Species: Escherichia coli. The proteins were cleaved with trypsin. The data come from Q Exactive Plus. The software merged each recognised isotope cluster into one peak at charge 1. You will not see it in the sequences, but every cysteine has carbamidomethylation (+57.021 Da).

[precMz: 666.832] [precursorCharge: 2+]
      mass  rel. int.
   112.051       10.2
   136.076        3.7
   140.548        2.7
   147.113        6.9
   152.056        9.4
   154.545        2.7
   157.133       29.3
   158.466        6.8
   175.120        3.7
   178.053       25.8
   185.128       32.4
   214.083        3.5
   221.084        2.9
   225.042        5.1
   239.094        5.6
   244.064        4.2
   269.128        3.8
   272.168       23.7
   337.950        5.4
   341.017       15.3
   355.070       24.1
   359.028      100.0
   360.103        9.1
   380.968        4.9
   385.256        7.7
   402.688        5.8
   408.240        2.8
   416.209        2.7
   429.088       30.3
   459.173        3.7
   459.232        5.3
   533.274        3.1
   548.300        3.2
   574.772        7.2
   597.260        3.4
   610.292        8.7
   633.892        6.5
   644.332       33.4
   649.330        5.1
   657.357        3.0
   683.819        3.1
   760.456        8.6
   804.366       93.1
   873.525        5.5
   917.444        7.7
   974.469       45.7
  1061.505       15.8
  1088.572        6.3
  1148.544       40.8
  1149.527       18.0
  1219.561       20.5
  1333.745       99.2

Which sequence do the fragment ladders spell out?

Precursor neutral mass is 1331.649 Da (m/z 666.832, charge state 2+).

In the y series, reading runs from the C-terminus and begins at water plus a proton (19.018):
y1 175.120: +156.102 = R
y2 272.168: +97.048 = P
y3 385.256: +113.088 = L/I
y 644.332: +259.076 = a gap, not read here
y 804.366: +160.034 = C(+57.02)
y 917.444: +113.078 = L/I
y 974.469: +57.025 = G
y 1148.544: +174.075 = possibly S + S
y 1219.561: +71.017 = A
Mass difference, last y ion to MH+: 113.10 = L/I

The b ladder begins at 1.007 (a proton) and is read from the N-terminus:
b2 185.128: +184.121 = perhaps A + L/I (order unknown)
b 416.209: +231.081 = perhaps A + C(+57.02) (order unknown)
b 1061.505: +645.296 = a gap, not read here
Remainder from the last b ion to MH+ minus water: 253.14 = perhaps P + R (order unknown)

These steps get as far as LA{174.075}GLC{259.076}LPR, leaving the gaps open. Each L may be isoleucine.

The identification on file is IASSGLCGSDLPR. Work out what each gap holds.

Gap 174.075 -> SS (174.064)
Gap 259.076 -> GSD (259.080)
The peptide's calculated mass is 1331.650 Da.

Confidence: 99%
Peak labels:
y7: 804.366
y9: 974.469
y11: 1148.544
y6: 644.332
b2: 185.128
a2: 157.133
y2: 272.168
y12: 1219.561
b11: 1061.505
y12++: 610.292
y8: 917.444
y3: 385.256
y11++: 574.772
y7++: 402.688
y8++: 459.232
y1: 175.120
b5: 416.209